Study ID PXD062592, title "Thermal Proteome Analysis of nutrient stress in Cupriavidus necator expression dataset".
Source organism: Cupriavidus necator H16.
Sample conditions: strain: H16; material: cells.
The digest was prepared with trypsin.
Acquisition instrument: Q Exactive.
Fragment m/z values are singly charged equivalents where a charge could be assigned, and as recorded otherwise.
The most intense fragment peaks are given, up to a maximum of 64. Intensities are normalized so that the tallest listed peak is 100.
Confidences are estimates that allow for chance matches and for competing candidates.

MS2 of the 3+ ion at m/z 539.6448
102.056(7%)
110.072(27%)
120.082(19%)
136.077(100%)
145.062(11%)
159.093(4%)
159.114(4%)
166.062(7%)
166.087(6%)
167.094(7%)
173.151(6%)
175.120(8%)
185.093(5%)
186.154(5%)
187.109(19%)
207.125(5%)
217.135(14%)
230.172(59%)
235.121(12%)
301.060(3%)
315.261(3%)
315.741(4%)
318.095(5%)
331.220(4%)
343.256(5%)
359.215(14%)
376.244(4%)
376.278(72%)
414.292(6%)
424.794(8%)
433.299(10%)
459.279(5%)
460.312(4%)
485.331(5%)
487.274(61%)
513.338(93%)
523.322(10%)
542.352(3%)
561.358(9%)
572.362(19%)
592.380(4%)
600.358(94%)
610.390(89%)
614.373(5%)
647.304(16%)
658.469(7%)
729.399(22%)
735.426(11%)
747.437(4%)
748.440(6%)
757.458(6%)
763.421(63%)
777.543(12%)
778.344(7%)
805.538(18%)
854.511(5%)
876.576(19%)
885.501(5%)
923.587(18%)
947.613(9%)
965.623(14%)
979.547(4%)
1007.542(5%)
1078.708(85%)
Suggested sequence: (tmt)-EQLYPFPHK(tmt) (secure, 99%)
Modified residues: a TMT 6/10/11-plex tag on the N-terminus and a TMT 6/10/11-plex tag on K9; Formula: C72[13C]8H119N15[15N]2O18; Calculated monoisotopic mass: 1615.9128 Da; Backbone bonds with an ion: 8 of 8; From protein: 2-oxoglutarate dehydrogenase E1 component (odhA, Q59106); Taxon: Cupriavidus necator; Precursor neutral mass: 1615.913 Da; Order not fixed by the main ion series: none
Annotation:
m/z 136.08: immonium Y
m/z 600.36: b3+
m/z 513.34: y2+
m/z 610.39: y3+
m/z 376.28: y1+
m/z 763.42: b4+
m/z 487.27: b2+
m/z 230.17: tag ion
m/z 110.07: immonium H
m/z 120.08: immonium F
m/z 572.36: a3+
m/z 359.22: b1+
m/z 235.12: int PH
m/z 735.43: a4+
m/z 102.06: immonium E
m/z 757.46: y4+
m/z 1007.54: b6+
m/z 459.28: a2+
m/z 854.51: y5+
m/z 207.13: int PH-CO
m/z 979.55: a6+
m/z 592.38: y3-H2O+
m/z 331.22: a1+